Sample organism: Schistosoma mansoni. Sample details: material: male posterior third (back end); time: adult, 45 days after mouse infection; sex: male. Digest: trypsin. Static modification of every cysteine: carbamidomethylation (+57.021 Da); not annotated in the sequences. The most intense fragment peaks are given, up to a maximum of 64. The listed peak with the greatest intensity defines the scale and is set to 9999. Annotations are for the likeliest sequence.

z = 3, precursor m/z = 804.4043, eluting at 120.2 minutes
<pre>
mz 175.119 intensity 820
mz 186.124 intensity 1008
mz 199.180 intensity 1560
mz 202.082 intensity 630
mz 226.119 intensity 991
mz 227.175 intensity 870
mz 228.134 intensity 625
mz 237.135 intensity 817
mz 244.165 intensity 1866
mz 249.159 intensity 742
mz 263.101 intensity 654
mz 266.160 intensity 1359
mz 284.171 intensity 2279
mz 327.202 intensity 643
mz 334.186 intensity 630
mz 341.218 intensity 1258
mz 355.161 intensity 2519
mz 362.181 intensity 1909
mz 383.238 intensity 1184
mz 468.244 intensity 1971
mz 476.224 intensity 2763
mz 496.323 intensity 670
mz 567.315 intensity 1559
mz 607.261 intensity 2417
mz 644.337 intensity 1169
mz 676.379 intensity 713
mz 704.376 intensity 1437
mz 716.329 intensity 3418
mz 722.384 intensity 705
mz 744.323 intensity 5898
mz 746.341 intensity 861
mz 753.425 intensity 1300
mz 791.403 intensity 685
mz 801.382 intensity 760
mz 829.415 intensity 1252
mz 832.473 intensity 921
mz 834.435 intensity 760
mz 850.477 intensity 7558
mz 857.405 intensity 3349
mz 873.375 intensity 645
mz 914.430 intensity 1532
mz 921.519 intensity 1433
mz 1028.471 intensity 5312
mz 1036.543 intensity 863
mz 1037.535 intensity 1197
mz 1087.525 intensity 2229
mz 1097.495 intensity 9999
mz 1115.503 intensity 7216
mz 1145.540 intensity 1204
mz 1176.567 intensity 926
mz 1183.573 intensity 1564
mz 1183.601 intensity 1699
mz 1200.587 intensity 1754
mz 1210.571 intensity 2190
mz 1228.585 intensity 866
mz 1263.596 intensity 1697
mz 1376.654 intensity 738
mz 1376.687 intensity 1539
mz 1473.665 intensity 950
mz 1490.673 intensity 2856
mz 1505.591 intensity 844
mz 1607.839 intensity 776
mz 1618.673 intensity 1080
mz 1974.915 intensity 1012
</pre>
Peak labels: y2+ = 284.171, y3+ = 383.238, y4+ = 496.323, y7+ = 753.425, y8+ = 850.477, y9+ = 921.519, y10+ = 1036.543, y11+ = 1183.601, y16++ = 834.435, b3+ = 362.181, b4+ = 476.224, b5+ = 607.261, b6+ = 744.323, b7+ = 857.405, b8+ = 914.430, b9+ = 1028.471, b10+ = 1115.503, b11+ = 1228.585, b13+ = 1490.673, y2-H2O+ = 266.160, y8-H2O+ = 832.473, b10-H2O+ = 1097.495, b11-H2O+ = 1210.571, b13-NH3+ = 1473.665, a3+ = 334.186, a6+ = 716.329, a7+ = 829.415, a11+ = 1200.587, internal NS = 202.082, internal APG = 226.119, internal VH = 237.135, internal FD = 263.101, internal PGAE = 355.161, internal PGAEI = 468.244, internal PGAEIV = 567.315
Ranked matches: {"(pyro)-QIHNMHIGNSLFDAPGAEIVHK": 0.99}
Error: +2.4 ppm; Matched intensity: 73%; Bonds covered: 16 of 21; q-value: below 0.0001